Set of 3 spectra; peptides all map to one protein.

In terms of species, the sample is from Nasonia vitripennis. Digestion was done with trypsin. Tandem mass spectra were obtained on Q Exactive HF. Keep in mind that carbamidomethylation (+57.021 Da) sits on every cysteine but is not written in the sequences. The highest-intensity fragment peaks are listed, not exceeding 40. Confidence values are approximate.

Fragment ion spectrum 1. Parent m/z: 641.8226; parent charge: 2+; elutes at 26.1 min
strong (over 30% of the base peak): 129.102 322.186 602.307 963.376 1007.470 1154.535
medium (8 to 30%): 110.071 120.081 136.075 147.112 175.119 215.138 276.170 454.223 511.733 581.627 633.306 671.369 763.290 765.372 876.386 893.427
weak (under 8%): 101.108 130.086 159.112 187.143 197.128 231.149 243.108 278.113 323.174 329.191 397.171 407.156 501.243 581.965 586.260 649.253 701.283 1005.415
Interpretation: KFNQYPQAMR 99%
Peaks accounted for: 101.108 is a1; 120.081 is imm(F); 136.075 is imm(Y); 175.119 is y1; 243.108 is internal NQ; 276.170 is b2; 501.243 is b4-NH3; 602.307 is y5; 633.306 is p-NH3++; 765.372 is y6; 893.427 is y7; 1007.470 is y8; 1154.535 is y9

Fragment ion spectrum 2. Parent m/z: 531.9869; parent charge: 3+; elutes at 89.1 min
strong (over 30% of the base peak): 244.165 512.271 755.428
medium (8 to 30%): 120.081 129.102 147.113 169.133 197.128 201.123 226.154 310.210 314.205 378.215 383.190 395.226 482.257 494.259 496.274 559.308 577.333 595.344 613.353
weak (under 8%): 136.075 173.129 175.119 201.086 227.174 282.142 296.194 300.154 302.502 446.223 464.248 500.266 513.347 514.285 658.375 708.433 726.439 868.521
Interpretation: EAVLSLLIPVLSDPK 99%
Peaks accounted for: 129.102 is y1-H2O; 147.113 is y1; 169.133 is internal PV-CO; 173.129 is internal LS-CO; 197.128 is internal PV; 201.086 is b2; 201.123 is internal LS; 226.154 is y2-H2O; 227.174 is internal LL; 244.165 is y2; 282.142 is b3-H2O; 296.194 is internal LSL-H2O; 300.154 is b3; 310.210 is internal IPV; 314.205 is internal LSL; 378.215 is y7++; 395.226 is b4-H2O; 446.223 is y4; 482.257 is b5-H2O; 500.266 is b5; 512.271 is internal PVLSD; 559.308 is y5; 595.344 is b6-H2O; 613.353 is b6; 658.375 is y6; 708.433 is b7-H2O; 726.439 is b7; 755.428 is y7; 868.521 is y8

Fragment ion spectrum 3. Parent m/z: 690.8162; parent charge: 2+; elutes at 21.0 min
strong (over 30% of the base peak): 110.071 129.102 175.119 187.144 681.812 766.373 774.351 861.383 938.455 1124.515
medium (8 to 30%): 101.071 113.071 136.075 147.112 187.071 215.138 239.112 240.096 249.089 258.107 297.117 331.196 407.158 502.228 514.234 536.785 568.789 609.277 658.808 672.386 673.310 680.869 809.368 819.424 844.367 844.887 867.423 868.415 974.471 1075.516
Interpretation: GTM[+15.9949]TLSPYHSDR 99%
Peaks accounted for: 110.071 is imm(H); 136.075 is imm(Y); 175.119 is y1; 187.144 is internal TL-CO; 215.138 is internal TL; 249.089 is internal TM[+15.9949]; 407.158 is b4; 502.228 is b5-H2O; 514.234 is y4; 681.812 is p-H2O++; 774.351 is y6; 844.367 is y7-NH3; 861.383 is y7; 974.471 is y8; 1075.516 is y9

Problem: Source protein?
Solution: 26S proteasome non-ATPase regulatory subunit 2 (100121377, A0A7M7GEY0).

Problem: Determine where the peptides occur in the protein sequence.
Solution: KFNQYPQAMR (241-250), EAVLSLLIPVLSDPK (478-492), GTMTLSPYHSDR (760-771).

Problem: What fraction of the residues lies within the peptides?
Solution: Coverage 4% (37/893 residues).